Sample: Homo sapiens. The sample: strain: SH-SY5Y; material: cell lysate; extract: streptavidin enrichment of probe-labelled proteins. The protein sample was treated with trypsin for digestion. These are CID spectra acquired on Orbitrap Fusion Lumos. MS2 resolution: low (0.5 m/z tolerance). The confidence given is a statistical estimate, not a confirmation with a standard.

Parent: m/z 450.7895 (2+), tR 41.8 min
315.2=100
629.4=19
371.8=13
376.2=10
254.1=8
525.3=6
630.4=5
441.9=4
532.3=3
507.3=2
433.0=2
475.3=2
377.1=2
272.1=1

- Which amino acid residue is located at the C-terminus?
  Residue: lysine (K).

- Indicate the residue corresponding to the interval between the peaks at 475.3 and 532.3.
  The distance between the peaks is 57.0, which fits the residue mass of glycine (G), 57.0.

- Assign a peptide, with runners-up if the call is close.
  ASLPGVK(+229.16) (confidence 0.99)

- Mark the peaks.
  b3-H2O at 254.1; b3 at 272.1; y4^2 at 315.2; y5^2 at 371.8; y1 at 376.2; y1+i at 377.1; p-H2O^2 at 441.9; y2 at 475.3; b6-H2O at 507.3; b6 at 525.3; y3 at 532.3; y4 at 629.4; y4+i at 630.4

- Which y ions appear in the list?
  y1, y2, y3, y4 and y5.

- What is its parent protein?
  Elongation factor 1-beta (EEF1B2, P24534), residues 67 to 73.

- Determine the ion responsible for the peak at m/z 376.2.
  At m/z 376.2: y1, corresponding to the last residue (K), charge 1+.